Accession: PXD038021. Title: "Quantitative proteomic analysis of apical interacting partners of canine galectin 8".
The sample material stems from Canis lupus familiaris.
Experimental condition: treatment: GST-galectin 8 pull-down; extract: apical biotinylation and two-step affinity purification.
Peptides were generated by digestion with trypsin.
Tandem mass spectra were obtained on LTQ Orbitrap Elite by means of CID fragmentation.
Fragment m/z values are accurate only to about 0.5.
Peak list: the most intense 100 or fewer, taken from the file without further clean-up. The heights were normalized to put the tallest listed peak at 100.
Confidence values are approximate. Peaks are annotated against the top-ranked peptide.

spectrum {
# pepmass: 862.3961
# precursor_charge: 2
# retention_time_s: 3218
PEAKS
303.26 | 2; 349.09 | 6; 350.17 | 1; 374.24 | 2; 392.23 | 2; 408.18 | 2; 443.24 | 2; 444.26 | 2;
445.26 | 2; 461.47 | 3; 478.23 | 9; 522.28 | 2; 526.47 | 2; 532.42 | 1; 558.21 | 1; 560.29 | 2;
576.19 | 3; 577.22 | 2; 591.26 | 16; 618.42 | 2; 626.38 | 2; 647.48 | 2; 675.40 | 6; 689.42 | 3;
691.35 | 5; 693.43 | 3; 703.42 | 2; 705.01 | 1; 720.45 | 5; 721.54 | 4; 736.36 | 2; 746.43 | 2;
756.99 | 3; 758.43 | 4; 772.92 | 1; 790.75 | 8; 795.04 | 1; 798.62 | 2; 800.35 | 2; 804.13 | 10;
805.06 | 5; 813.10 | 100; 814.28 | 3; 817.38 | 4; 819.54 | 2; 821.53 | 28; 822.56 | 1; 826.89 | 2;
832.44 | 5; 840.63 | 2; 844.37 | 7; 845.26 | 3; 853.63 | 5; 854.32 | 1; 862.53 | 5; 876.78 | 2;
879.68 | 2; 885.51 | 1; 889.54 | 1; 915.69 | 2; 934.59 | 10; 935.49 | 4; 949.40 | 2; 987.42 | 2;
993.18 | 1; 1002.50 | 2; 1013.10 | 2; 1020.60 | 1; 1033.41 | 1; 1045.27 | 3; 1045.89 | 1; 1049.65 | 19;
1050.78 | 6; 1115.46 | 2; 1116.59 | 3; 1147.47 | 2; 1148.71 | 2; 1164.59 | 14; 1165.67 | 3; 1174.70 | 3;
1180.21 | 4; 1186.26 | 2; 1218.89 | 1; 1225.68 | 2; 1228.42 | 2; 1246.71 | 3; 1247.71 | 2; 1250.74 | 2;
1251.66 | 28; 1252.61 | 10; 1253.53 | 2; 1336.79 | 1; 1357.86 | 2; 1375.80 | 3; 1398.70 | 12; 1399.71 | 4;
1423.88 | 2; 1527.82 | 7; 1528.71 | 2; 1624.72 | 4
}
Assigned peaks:
  478.23 y3
  591.26 y4
  720.45 y5
  821.53 y6
  934.59 y7
  1049.65 y8
  1164.59 y9
  1251.66 y10
  1398.70 y11
  1527.82 y12
  1624.72 y13
  813.10 y13^2
  675.40 b6
  1246.71 b11
  1375.80 b12
  804.13 y13-H2O^2
  1116.59 b10-NH3
  647.48 a6
  853.63 prec-H2O^2
  822.56 y6+i
  935.49 y7+i
  1050.78 y8+i
  1165.67 y9+i
  1247.71 b11+i
  1252.61 y10+i
  1399.71 y11+i
  1528.71 y12+i
Best candidate: VPEFSDDLTELEC[+71.0371]R
Estimated confidence: 75%
Next best: none of these (25%)
Observed mass: 1722.778 Da